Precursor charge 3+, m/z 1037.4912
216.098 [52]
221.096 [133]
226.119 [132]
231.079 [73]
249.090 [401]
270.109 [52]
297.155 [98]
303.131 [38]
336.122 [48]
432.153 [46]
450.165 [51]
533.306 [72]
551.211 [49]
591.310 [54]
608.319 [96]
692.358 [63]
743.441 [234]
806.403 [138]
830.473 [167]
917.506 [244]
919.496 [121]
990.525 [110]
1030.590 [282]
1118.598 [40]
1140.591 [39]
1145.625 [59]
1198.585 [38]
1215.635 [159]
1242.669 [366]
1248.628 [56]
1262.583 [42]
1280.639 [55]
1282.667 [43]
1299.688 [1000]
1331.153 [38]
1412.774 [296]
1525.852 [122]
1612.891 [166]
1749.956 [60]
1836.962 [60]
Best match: M[Oxidation]TSNTSESM[Oxidation]TTASHSLIGPDLSSPLSTGIR
Chance of being right: 0.99
Modified residues: oxidation on M1 and oxidation on M9 | Error: -0.8 ppm | Matched intensity: 78% | Backbone bonds with an ion: 16 of 29 | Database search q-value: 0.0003 | Protein: Uncharacterized protein YGR237C (YGR237C, P50089)
Marked peaks: 216.098 int. NT, 221.096 a2, 231.079 b2-H2O, 249.090 b2, 270.109 int. GPD, 303.131 int. TSN, 336.122 b3, 432.153 b4-H2O, 450.165 b4, 533.306 y5, 551.211 b5, 743.441 y7, 830.473 y8, 917.506 y9, 1030.590 y10, 1145.625 y11, 1242.669 y12, 1248.628 y25-CH4SO(2+), 1280.639 y25(2+), 1282.667 y13-NH3, 1299.688 y13, 1331.153 y26(2+), 1412.774 y14, 1525.852 y15, 1612.891 y16, 1749.956 y17

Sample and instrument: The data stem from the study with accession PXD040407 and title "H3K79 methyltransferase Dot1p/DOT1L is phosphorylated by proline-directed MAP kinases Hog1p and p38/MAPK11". Material from Saccharomyces cerevisiae was analysed. The study maps sites on the H3K79 methyltransferase Dot1p that are phosphorylated by the MAP kinase Hog1p, using in vitro kinase assays with dead-kinase controls (Hog1p-K52R, Hog1p-D144A) to rule out co-purified kinases. This entry holds one run: Dot1p purified from a yeast hog1 slt2 double-knockout strain. Conditions of this sample: material: purified Dot1p protein (gel band). Proteins were digested with trypsin. The mass spectrometer used for acquisition was Q Exactive HF.